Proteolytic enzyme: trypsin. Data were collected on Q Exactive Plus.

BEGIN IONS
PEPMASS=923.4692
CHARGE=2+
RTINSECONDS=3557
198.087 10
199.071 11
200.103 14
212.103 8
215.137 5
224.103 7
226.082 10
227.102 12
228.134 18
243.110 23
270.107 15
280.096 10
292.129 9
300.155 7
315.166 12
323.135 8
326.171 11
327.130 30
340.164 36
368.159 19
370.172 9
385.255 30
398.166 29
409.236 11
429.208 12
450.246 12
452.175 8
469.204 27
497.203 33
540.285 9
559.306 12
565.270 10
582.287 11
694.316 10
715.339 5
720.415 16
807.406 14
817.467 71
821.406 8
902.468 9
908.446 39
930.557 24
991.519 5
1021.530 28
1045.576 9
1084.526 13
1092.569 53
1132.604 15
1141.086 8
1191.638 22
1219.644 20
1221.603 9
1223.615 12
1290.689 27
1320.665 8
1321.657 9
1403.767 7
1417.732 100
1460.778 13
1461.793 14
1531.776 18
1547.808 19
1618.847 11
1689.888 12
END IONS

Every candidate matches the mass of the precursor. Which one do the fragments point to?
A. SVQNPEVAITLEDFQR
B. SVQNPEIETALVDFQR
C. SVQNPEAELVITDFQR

A (SVQNPEVAITLEDFQR). Series b and y, matched ions: 12 for A, 8 for B and 8 for C.

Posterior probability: 99%
Interpreted peaks: 450.246 (y3), 565.270 (y4), 694.316 (y5), 807.406 (y6), 908.446 (y7), 1021.530 (y8), 1092.569 (y9), 1191.638 (y10), 1417.732 (y12), 1531.776 (y13), 315.166 (b3), 429.208 (b4), 300.155 (internal EVA), 326.171 (internal PEV), 340.164 (internal QNP), 469.204 (internal QNPE)